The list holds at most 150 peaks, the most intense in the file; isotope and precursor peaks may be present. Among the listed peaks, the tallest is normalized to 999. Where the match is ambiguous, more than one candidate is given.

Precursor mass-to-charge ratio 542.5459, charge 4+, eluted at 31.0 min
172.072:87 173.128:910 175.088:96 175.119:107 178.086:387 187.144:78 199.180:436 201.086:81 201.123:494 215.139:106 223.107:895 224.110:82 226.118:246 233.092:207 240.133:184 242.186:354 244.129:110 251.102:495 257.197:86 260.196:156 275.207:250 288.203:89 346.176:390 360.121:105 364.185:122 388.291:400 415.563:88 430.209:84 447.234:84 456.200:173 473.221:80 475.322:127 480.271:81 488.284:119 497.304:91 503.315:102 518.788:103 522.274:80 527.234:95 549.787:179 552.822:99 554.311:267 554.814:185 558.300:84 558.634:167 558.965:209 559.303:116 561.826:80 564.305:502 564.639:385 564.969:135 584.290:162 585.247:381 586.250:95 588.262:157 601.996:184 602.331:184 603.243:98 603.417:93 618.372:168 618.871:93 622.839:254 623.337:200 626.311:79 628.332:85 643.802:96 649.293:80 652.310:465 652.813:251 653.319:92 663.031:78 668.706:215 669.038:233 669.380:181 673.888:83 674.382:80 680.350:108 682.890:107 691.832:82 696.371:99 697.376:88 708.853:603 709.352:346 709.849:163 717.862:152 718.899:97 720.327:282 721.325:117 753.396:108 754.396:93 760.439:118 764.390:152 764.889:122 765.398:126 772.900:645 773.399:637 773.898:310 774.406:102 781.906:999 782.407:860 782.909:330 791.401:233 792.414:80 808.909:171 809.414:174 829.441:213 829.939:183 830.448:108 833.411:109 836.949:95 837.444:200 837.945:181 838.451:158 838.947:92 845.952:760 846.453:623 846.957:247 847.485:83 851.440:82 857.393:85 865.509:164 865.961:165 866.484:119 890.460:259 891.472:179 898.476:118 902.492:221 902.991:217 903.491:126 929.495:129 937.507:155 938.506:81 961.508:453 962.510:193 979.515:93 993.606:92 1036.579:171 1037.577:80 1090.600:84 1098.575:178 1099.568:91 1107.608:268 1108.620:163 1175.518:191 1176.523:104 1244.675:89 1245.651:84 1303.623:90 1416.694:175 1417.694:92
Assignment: YSLIKGNFHAVYRDDLKK [high, 99%]
Mods: none; Formula: C100H155N27O27; Calculated monoisotopic mass: 2166.1586 Da; Intensity explained: 54%; Bond coverage: 14 of 17; Protein match: Protein S100-A8 (S100A8, P05109); Order not shown by the fragments: Y12-D14
Peaks accounted for:
172.07	GN internal
173.13	SL-CO internal
201.12	SL internal
223.11	a_2
224.11	a_2 iso1
233.09	b_2-H2O
242.19	IK internal
251.10	b_2
257.20	y_2-H2O
275.21	y_2
346.18	b_3-H2O
364.19	b_3
388.29	y_3
415.56	y_10 3+
447.23	KGNF internal
456.20	GNFH internal
503.32	y_4
518.79	y_8 2+
522.27	b_9-NH3 2+
554.31	y_9 2+
554.81	y_9 2+ iso1
564.31	y_14 3+
564.64	y_14 3+ iso1
564.97	y_14 3+ iso2
602.00	y_15 3+
602.33	y_15 3+ iso1
622.84	y_10 2+
623.34	y_10 2+ iso1
668.71	y_17 3+
669.04	y_17 3+ iso1
696.37	y_11 2+
753.40	y_12 2+
772.90	y_13-H2O 2+
773.40	y_13-H2O 2+ iso1
773.90	y_13-H2O 2+ iso2
774.41	y_13-H2O 2+ iso3
781.91	y_13 2+
782.41	y_13 2+ iso1
782.91	y_13 2+ iso2
836.95	y_14-H2O 2+
837.44	y_14-NH3 2+
837.95	y_14-NH3 2+ iso1
838.45	y_14-NH3 2+ iso2
838.95	y_14-NH3 2+ iso3
845.95	y_14 2+
846.45	y_14 2+ iso1
846.96	y_14 2+ iso2
902.49	y_15 2+
902.99	y_15 2+ iso1
903.49	y_15 2+ iso2
937.51	y_7
938.51	y_7 iso1
1036.58	y_8
1037.58	y_8 iso1
1090.60	y_9-NH3
1107.61	y_9
1108.62	y_9 iso1
1244.68	y_10

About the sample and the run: The material is from Homo sapiens. Sample details: clinical group: rheumatoid arthritis; material: CD14+ monocytes; method: LC-MS/MS Q Exactive. The peptides result from digestion with trypsin. How were the ions fragmented? By HCD.